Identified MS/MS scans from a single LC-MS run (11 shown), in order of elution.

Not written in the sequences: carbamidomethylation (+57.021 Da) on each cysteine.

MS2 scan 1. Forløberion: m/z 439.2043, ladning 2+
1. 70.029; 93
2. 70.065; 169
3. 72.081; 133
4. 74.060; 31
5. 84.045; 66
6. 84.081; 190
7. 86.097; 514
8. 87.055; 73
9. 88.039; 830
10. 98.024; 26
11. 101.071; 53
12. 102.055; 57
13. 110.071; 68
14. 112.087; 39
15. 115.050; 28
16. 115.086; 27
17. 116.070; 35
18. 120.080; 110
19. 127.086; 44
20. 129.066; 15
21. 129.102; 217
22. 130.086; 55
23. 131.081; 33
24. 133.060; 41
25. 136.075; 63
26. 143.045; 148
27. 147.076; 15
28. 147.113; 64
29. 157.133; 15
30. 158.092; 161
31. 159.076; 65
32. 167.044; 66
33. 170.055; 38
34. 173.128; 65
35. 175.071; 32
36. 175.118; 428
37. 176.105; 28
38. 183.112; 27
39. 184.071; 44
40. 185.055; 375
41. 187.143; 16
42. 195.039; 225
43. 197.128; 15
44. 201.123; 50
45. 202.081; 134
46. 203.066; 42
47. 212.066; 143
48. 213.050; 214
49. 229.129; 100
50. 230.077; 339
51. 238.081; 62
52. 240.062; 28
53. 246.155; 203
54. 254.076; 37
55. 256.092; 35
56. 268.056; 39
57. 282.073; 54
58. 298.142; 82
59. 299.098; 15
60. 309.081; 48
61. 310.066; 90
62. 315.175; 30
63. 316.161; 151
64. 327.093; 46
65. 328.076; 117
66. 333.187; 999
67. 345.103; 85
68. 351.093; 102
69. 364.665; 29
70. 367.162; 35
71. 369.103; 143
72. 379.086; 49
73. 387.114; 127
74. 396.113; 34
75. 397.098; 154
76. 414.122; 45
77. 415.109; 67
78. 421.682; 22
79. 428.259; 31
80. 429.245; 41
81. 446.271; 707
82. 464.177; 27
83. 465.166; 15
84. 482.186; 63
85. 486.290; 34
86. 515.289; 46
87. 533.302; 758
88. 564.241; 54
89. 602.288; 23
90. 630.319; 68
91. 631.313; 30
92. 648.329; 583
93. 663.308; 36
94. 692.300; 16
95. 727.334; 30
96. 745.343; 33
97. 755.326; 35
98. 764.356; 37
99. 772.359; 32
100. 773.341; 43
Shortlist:
#1 DNDSLSAR (prob. 0.99)
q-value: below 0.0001
Residues whose order the peaks leave open: D1-N2
Labelled peaks:
imm L/I: 86.097
imm N: 87.055
a1+: 88.039
imm R-NH3: 112.087
internal SA-CO: 131.081
y1-NH3+: 158.092
internal SA: 159.076
internal SL-CO: 173.128
internal DS-CO: 175.071
y1+: 175.118
internal SL-H2O: 183.112
internal DS-H2O: 185.055
internal SL: 201.123
a2+: 202.081
internal DS: 203.066
b2-H2O+: 212.066
b2-NH3+: 213.050
y2-NH3+: 229.129
b2+: 230.077
y2+: 246.155
y3-H2O+: 315.175
y3-NH3+: 316.161
b3-H2O+: 327.093
b3-NH3+: 328.076
y3+: 333.187
b3+: 345.103
b4-H2O+: 414.122
b4-NH3+: 415.109
y4-H2O+: 428.259
y4-NH3+: 429.245
y4+: 446.271
y5-H2O+: 515.289
y5+: 533.302
y6-H2O+: 630.319
y6+: 648.329
y7-NH3+: 745.343

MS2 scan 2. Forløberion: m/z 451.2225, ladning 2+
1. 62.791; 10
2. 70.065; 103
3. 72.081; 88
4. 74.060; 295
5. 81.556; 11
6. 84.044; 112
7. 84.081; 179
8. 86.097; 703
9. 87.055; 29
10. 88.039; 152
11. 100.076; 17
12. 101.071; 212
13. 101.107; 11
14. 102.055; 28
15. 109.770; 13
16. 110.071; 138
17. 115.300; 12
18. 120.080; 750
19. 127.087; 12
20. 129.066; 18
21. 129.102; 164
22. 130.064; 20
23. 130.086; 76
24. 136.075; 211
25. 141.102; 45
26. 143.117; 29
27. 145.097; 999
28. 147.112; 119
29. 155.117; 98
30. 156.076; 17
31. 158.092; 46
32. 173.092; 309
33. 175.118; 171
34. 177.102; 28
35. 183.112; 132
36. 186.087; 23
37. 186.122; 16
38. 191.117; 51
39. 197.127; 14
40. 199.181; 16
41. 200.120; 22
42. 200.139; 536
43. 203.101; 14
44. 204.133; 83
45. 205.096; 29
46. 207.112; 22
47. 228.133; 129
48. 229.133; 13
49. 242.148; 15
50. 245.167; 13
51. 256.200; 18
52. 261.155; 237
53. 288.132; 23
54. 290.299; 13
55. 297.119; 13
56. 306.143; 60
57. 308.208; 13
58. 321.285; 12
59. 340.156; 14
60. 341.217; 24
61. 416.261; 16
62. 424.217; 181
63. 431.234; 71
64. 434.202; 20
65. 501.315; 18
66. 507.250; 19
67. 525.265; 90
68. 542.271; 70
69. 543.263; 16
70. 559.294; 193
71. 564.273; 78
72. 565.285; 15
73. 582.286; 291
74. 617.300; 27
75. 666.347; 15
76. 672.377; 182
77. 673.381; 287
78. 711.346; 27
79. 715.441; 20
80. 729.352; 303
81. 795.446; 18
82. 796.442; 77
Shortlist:
#1 TAFGTYGGK (prob. 0.99)
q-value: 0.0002
Residues whose order the peaks leave open: T1-A2
Labelled peaks:
a1+: 74.060
imm K-NH3: 84.081
imm K: 101.107
imm F: 120.080
y1-H2O+: 129.102
y1-NH3+: 130.086
imm Y: 136.075
a2+: 145.097
y1+: 147.112
b2+: 173.092
internal FG-CO: 177.102
y2-H2O+: 186.122
y2+: 204.133
internal FG: 205.096
y3+: 261.155
internal FGT-H2O: 288.132
internal FGT: 306.143
y4+: 424.217
y5-H2O+: 507.250
y5+: 525.265
y6-H2O+: 564.273
y6+: 582.286
y7-H2O+: 711.346
y7+: 729.352

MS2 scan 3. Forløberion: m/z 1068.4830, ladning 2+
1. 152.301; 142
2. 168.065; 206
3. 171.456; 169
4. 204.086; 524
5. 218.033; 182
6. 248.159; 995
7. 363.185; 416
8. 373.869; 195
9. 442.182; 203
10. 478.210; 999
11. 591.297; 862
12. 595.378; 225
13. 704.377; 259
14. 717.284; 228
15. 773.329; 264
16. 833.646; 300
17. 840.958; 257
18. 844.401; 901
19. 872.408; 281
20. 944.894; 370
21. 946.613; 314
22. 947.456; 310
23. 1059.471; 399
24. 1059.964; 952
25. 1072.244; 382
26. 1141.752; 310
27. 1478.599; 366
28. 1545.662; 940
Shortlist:
#1 KGETNKADDDDQDIIDDTK (prob. 0.90)
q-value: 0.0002
Residues whose order the peaks leave open: K1-K6, A7-D8, Q12-D13, T18-K19
Labelled peaks:
y2+: 248.159
y3+: 363.185
y4+: 478.210
y5+: 591.297
y6+: 704.377
b14++: 773.329
b8+: 844.401
b17++: 944.894
y8+: 947.456
precursor-H2O++: 1059.471
precursor-NH3++: 1059.964
y13+: 1478.599
b14+: 1545.662

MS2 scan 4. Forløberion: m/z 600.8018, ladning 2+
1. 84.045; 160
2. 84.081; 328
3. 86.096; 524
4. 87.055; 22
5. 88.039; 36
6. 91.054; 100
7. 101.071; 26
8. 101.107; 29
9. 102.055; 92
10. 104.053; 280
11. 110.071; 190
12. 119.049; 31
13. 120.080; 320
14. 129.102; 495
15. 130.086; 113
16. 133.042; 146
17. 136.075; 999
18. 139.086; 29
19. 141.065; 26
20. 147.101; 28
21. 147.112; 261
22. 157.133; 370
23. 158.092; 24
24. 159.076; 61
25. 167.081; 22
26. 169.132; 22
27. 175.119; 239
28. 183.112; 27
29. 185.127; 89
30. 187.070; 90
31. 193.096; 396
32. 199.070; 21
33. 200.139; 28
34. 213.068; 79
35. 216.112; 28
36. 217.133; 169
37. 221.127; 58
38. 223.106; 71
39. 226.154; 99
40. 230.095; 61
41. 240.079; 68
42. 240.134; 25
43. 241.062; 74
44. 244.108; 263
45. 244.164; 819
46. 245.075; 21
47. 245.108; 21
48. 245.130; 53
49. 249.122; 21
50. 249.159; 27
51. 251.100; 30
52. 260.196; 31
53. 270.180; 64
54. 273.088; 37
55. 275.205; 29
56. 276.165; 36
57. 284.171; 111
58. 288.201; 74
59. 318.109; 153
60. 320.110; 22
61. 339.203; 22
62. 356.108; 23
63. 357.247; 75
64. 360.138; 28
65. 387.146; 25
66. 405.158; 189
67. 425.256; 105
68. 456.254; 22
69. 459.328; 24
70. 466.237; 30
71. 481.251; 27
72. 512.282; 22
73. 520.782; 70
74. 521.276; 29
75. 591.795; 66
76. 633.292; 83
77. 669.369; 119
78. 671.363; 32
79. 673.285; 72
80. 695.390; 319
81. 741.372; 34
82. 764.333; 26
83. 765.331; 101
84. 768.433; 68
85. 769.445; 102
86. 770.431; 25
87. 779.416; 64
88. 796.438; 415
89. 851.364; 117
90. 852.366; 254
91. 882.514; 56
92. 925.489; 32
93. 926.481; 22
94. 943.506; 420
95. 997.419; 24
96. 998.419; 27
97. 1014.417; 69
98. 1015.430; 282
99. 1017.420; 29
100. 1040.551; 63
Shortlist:
#1 CPFTGNVHIR (prob. 0.99)
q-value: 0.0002
Residues whose order the peaks leave open: G5-V7
Labelled peaks:
imm L/I: 86.096
imm N: 87.055
imm H: 110.071
imm F: 120.080
a1+: 133.042
y1-NH3+: 158.092
y1+: 175.119
a2+: 230.095
b2-H2O+: 240.079
y2+: 288.201
b3-H2O+: 387.146
b3+: 405.158
y3+: 425.256
y9++: 520.782
precursor-H2O++: 591.795
y6+: 695.390
y7-NH3+: 779.416
y7+: 796.438
y8-H2O+: 925.489
y8-NH3+: 926.481
y8+: 943.506
y9+: 1040.551

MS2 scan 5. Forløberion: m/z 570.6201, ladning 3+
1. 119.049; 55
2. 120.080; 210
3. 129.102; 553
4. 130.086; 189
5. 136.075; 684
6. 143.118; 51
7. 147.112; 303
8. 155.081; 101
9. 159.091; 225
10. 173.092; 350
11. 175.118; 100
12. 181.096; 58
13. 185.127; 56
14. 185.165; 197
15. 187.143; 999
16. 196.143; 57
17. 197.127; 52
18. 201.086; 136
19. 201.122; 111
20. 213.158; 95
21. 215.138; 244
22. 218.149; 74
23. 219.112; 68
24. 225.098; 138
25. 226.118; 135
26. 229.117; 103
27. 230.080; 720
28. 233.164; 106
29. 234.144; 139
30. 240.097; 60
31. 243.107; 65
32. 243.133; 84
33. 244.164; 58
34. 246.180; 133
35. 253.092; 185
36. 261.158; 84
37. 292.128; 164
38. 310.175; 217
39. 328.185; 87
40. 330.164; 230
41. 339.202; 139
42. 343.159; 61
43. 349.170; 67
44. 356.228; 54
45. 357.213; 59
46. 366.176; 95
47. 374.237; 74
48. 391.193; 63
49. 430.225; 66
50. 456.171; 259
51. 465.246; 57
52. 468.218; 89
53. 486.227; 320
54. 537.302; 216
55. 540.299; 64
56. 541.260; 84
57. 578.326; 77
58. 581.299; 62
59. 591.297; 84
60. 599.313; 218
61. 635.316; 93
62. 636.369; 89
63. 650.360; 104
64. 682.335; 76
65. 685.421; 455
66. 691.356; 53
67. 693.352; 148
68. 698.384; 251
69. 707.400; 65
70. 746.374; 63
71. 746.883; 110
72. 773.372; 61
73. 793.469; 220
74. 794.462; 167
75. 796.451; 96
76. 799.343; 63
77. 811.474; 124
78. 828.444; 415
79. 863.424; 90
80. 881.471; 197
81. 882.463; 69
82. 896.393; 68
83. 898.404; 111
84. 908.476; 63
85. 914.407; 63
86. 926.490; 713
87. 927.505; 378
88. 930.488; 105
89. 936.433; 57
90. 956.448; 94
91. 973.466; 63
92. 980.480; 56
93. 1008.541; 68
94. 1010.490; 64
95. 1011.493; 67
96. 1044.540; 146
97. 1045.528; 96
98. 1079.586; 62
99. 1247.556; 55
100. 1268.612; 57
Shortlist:
#1 AEQISHYSSAVYQVK (prob. 0.99)
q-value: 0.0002
Residues whose order the peaks leave open: A1-E2
Labelled peaks:
y1-H2O+: 129.102
y1-NH3+: 130.086
imm Y: 136.075
y1+: 147.112
a2+: 173.092
b2+: 201.086
y2+: 246.180
y5-NH3++: 310.175
y3-H2O+: 356.228
y3-NH3+: 357.213
y3+: 374.237
internal VYQ: 391.193
y4+: 537.302
y10++: 591.297
y5+: 636.369
y12++: 691.356
y6+: 707.400
y13-H2O++: 746.374
b14-H2O++: 773.372
y8+: 881.471
b8-H2O+: 898.404
y9+: 1044.540
y11+: 1268.612

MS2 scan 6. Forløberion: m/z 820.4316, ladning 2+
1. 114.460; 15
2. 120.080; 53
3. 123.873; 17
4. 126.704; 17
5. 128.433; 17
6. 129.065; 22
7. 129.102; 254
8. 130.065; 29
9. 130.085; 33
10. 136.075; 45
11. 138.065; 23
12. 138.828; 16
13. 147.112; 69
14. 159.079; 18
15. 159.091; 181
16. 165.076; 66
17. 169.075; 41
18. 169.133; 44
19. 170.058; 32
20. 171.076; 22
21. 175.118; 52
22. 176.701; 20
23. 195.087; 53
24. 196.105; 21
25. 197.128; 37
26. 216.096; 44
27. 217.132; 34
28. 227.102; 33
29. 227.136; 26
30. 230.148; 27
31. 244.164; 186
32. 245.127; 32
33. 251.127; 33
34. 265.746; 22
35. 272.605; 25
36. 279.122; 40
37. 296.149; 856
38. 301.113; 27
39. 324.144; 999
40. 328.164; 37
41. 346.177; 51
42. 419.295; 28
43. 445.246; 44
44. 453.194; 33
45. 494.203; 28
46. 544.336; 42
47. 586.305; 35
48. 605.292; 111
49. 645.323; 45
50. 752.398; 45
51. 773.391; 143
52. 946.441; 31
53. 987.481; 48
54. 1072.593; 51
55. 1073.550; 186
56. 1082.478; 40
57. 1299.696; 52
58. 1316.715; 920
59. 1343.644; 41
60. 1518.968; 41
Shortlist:
#1 HWPFTVVNDATKPK (prob. 0.90)
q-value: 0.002
Residues whose order the peaks leave open: H1-W2, P3-F4, T5-K12
Labelled peaks:
imm F: 120.080
y1-H2O+: 129.102
y1-NH3+: 130.085
y1+: 147.112
imm W: 159.091
internal PF-CO: 217.132
y2-NH3+: 227.136
internal TK: 230.148
y2+: 244.164
internal PF: 245.127
a2+: 296.149
internal NDA: 301.113
b2+: 324.144
internal PFT-H2O: 328.164
internal PFT: 346.177
y10+: 1072.593
y12-NH3+: 1299.696
y12+: 1316.715

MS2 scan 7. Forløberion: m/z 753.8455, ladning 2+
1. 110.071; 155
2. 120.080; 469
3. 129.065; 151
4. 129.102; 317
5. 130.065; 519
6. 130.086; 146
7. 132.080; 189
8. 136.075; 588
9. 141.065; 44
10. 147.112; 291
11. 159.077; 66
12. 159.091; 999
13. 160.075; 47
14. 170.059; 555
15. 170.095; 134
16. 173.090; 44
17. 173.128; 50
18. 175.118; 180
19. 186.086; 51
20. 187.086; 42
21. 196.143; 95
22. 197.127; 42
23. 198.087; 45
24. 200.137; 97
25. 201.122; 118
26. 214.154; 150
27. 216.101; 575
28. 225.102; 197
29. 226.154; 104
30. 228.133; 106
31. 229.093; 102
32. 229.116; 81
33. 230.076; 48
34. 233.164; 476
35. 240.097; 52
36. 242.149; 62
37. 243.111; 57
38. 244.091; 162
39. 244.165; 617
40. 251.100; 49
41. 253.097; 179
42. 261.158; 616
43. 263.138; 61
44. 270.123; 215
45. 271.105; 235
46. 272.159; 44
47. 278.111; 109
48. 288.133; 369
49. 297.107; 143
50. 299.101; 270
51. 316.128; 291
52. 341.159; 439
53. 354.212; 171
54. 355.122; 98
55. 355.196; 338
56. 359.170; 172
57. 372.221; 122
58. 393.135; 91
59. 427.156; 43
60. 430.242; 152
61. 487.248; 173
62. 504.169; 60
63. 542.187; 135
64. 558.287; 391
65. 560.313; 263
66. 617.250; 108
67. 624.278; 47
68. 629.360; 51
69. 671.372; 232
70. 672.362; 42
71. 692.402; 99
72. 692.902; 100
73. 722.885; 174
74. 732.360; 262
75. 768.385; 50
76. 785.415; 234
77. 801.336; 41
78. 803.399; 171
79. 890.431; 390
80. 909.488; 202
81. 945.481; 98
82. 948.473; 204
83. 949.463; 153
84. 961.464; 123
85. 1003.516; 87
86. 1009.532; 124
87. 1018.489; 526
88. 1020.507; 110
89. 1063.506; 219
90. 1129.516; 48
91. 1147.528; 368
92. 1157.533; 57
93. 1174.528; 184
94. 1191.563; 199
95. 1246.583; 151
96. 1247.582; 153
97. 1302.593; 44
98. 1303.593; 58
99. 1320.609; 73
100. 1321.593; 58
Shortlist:
#1 WEQDYNLADQPK (prob. 0.99)
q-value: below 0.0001
Residues whose order the peaks leave open: none
Labelled peaks:
y1-H2O+: 129.102
y1-NH3+: 130.086
imm Y: 136.075
y1+: 147.112
imm W: 159.091
y2-H2O+: 226.154
y2+: 244.165
a2+: 288.133
b2+: 316.128
y3-H2O+: 354.212
y3-NH3+: 355.196
y3+: 372.221
b3-NH3+: 427.156
y4+: 487.248
b4-NH3+: 542.187
y5+: 558.287
y6+: 671.372
y7-NH3+: 768.385
y7+: 785.415
y8+: 948.473
y9+: 1063.506
y10-NH3+: 1174.528
y10+: 1191.563
y11-H2O+: 1302.593
y11-NH3+: 1303.593
y11+: 1320.609

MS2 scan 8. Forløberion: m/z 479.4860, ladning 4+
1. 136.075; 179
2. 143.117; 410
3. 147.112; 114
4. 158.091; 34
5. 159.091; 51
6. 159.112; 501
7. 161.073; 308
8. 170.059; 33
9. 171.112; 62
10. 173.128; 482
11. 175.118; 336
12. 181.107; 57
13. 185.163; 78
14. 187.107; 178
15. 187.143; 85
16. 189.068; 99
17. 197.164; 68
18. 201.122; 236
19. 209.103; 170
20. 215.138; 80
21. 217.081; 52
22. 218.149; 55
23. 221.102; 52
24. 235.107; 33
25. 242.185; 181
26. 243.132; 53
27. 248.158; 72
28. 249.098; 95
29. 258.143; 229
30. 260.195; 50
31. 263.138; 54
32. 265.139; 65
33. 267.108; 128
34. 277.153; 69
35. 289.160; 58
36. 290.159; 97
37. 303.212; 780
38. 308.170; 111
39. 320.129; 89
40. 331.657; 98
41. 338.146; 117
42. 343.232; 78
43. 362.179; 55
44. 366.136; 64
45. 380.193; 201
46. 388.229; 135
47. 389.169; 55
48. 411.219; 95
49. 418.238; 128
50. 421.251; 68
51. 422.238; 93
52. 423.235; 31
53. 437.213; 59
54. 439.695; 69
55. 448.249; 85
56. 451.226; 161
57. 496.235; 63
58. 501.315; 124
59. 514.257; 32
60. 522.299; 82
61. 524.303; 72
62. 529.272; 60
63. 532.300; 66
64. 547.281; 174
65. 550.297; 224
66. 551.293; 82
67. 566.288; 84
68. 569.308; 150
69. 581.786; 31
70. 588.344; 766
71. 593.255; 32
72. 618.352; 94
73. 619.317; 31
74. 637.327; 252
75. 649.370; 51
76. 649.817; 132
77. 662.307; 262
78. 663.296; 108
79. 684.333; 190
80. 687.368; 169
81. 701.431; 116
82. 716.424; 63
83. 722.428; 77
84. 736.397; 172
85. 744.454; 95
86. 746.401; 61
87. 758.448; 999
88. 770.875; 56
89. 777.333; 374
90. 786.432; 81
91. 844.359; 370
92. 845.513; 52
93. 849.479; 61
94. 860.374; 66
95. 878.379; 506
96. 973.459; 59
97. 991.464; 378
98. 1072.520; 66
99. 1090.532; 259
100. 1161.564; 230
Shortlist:
#1 GMSVLEHAVLTDDEDKR (prob. 0.99)
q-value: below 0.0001
Residues whose order the peaks leave open: G1-M2, S3-V4, L5-E6
Labelled peaks:
y1-NH3+: 158.091
a2+: 161.073
y1+: 175.118
b2+: 189.068
y4-H2O++: 265.139
y2+: 303.212
internal HAV: 308.170
y5++: 331.657
internal EHA: 338.146
internal LEH-H2O: 362.179
internal LEH: 380.193
y6++: 389.169
y3+: 418.238
internal HAVL: 421.251
internal EHAV: 437.213
y7++: 439.695
internal LEHA: 451.226
y8++: 496.235
y13+++: 514.257
y4-H2O+: 529.272
y4+: 547.281
y11++: 649.817
y5+: 662.307
y13++: 770.875
y6+: 777.333
y7-H2O+: 860.374
y7+: 878.379
y8-H2O+: 973.459
y8+: 991.464
y9-H2O+: 1072.520
y9+: 1090.532
y10+: 1161.564
Another precursor seems to contribute: ICDFGFAK (2+, m/z 479.23): y1+ 147.112, y2+ 218.149, y4+ 422.238, y5+ 569.308, y6+ 684.333, y7+ 844.359

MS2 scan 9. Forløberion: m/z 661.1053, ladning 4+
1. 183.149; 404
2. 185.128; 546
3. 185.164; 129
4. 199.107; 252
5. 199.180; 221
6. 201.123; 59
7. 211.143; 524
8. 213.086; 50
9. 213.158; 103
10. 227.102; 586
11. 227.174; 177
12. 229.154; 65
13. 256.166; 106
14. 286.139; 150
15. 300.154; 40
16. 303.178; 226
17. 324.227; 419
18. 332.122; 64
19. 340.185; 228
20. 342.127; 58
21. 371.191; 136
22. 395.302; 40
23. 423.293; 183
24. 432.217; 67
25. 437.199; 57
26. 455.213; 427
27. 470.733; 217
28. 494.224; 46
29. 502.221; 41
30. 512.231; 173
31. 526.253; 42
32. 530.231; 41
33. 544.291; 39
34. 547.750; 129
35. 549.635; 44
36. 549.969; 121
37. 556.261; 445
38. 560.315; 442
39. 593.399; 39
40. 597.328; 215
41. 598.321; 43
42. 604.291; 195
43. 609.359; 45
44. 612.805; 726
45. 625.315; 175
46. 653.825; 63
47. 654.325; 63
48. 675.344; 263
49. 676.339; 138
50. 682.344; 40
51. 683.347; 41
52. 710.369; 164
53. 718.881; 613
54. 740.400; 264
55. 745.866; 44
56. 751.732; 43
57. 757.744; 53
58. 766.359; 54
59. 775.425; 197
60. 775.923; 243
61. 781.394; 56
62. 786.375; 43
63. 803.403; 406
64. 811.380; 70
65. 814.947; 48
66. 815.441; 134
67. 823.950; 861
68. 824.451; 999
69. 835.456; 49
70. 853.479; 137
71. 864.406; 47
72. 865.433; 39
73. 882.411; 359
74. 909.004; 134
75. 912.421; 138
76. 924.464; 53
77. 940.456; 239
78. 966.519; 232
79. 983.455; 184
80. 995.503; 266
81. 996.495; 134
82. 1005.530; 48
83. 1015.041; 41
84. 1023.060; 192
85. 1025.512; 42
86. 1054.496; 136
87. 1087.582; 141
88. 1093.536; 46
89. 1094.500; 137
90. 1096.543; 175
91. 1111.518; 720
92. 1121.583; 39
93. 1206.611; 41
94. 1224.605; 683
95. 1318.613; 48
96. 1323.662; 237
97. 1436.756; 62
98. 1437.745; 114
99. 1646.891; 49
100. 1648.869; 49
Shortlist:
#1 ALADPELDGLPLLVLGNHQDKEGAR (prob. 0.99)
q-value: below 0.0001
Residues whose order the peaks leave open: A1-L2, G23-R25
Labelled peaks:
internal LP-CO: 183.149
b2+: 185.128
internal LV-CO: 185.164
internal PE-CO: 199.107
internal LL-CO: 199.180
internal LP: 211.143
internal DP: 213.086
internal LV: 213.158
internal PE: 227.102
internal LL: 227.174
b3+: 256.166
internal LDG: 286.139
internal LAD: 300.154
y3+: 303.178
internal LPL: 324.227
internal PEL: 340.185
internal DPE: 342.127
b4+: 371.191
internal PLLV: 423.293
y4+: 432.217
internal DPEL: 455.213
y8++: 470.733
internal PELDG: 512.231
y10-NH3++: 547.750
y15+++: 549.635
y10++: 556.261
y5+: 560.315
internal PLLVLG: 593.399
y11-NH3++: 604.291
y11++: 612.805
internal PELDGL: 625.315
y12-NH3++: 653.825
y12-NH3++ isotope: 654.325
y6+: 675.344
b7+: 710.369
y13++: 718.881
y21+++: 757.744
y14++: 775.425
y14++ isotope: 775.923
y7-NH3+: 786.375
y7+: 803.403
y15-H2O++: 814.947
y15-NH3++: 815.441
y15++: 823.950
y15++ isotope: 824.451
b9-H2O+: 864.406
b9+: 882.411
y17++: 909.004
y8+: 940.456
y18++: 966.519
b10+: 995.503
y19++: 1023.060
y9+: 1054.496
y20++: 1087.582
y10-NH3+: 1094.500
y10+: 1111.518
y11-H2O+: 1206.611
y11+: 1224.605
y12+: 1323.662
y13+: 1436.756
y15+: 1646.891

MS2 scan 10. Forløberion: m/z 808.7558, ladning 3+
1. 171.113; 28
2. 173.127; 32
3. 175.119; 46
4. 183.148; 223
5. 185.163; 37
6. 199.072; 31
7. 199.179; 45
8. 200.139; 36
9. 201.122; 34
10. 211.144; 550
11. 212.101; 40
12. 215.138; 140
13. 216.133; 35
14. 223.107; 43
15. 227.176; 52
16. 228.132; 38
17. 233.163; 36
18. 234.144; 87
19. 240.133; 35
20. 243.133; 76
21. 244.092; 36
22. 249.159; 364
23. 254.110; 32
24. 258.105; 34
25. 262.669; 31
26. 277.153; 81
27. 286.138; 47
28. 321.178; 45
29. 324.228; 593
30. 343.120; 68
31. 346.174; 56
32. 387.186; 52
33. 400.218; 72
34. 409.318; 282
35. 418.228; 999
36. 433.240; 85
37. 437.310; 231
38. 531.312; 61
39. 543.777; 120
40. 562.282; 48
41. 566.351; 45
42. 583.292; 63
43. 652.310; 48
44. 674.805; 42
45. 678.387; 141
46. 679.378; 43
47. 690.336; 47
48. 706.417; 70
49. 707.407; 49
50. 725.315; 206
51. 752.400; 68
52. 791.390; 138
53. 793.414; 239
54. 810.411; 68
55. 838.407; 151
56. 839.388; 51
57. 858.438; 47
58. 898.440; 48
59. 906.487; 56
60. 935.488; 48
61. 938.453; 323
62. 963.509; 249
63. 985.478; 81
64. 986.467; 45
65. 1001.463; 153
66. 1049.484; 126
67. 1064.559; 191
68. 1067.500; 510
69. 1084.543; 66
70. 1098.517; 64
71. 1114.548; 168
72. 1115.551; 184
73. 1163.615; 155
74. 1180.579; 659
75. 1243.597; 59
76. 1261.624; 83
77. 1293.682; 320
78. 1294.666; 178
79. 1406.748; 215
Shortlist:
#1 LYSVSEAHNIFVTGLDFLPSSK (prob. 0.99)
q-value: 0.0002
Residues whose order the peaks leave open: L1-Y2, S3-N9, S21-K22
Labelled peaks:
y2-H2O+: 216.133
y2+: 234.144
a2+: 249.159
b2+: 277.153
internal GLD: 286.138
y3+: 321.178
b3-H2O+: 346.174
internal VSEA: 387.186
y4-H2O+: 400.218
y4+: 418.228
y5+: 531.312
y6+: 678.387
y7+: 793.414
y8+: 906.487
b17-H2O++: 938.453
y9+: 963.509
b9+: 1001.463
y10+: 1064.559
b10+: 1114.548
b10+ isotope: 1115.551
y11+: 1163.615
b11-H2O+: 1243.597
b11+: 1261.624
y12-NH3+: 1293.682
y13-NH3+: 1406.748
Another precursor seems to contribute: LPLIIEFTQESAQK (2+, m/z 808.95): b2+ 211.144, b3+ 324.228, y4+ 433.240, b4+ 437.310, y5+ 562.282, y6+ 690.336, y7+ 791.390, y9+ 1067.500, y10+ 1180.579

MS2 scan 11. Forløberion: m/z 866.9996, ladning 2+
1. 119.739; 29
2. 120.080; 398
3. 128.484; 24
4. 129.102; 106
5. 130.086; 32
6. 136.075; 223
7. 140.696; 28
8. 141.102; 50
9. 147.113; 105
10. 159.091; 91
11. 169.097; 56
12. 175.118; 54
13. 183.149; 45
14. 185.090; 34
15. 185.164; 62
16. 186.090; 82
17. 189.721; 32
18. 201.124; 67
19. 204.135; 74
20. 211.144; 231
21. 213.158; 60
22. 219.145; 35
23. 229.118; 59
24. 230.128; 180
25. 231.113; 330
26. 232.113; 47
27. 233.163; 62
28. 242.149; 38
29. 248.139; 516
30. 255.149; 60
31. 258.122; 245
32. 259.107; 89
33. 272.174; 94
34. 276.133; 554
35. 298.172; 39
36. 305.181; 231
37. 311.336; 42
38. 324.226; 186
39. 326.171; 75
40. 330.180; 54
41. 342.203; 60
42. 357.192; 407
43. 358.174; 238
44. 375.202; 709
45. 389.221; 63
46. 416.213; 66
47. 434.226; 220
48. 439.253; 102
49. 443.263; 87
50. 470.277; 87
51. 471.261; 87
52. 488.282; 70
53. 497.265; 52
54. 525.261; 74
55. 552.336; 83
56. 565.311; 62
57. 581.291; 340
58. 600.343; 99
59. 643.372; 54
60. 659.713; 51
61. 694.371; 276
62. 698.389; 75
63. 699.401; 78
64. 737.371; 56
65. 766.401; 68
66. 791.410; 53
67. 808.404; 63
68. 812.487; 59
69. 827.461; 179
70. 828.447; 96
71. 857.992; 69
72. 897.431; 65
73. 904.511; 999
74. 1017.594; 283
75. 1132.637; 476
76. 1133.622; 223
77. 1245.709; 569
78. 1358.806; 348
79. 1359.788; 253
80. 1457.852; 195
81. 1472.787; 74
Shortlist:
#1 QFVILDLPLLFETGK (prob. 0.99)
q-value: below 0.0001
Residues whose order the peaks leave open: Q1-F2, P8-L9
Labelled peaks:
imm F: 120.080
y1-H2O+: 129.102
y1-NH3+: 130.086
y1+: 147.113
internal LP-CO: 183.149
internal VI-CO: 185.164
internal LD-CO: 201.124
y2+: 204.135
internal LP: 211.144
internal VI: 213.158
internal LD: 229.118
a2+: 248.139
b2-H2O+: 258.122
b2-NH3+: 259.107
b2+: 276.133
y3+: 305.181
internal LPL: 324.226
internal DLP: 326.171
internal ILD: 342.203
b3-H2O+: 357.192
b3-NH3+: 358.174
b3+: 375.202
y4-H2O+: 416.213
y4+: 434.226
internal LDLP: 439.253
b4-H2O+: 470.277
b4-NH3+: 471.261
b4+: 488.282
y5+: 581.291
internal PLLFE: 600.343
y6+: 694.371
b6-H2O+: 698.389
precursor-H2O++: 857.992
y8+: 904.511
y9+: 1017.594
y10+: 1132.637
y11+: 1245.709
y12+: 1358.806
y13+: 1457.852

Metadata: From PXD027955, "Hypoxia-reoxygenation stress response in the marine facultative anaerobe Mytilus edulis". Sampled organism(s): Mytilus edulis. Sample conditions: material: digestive gland mitochondria; extract: phosphoprotein enrichment; treatment: hypoxia-reoxygenation (10 min anoxia, 15 min reoxygenation). The digest was prepared with trypsin. Instrument of acquisition: Q Exactive.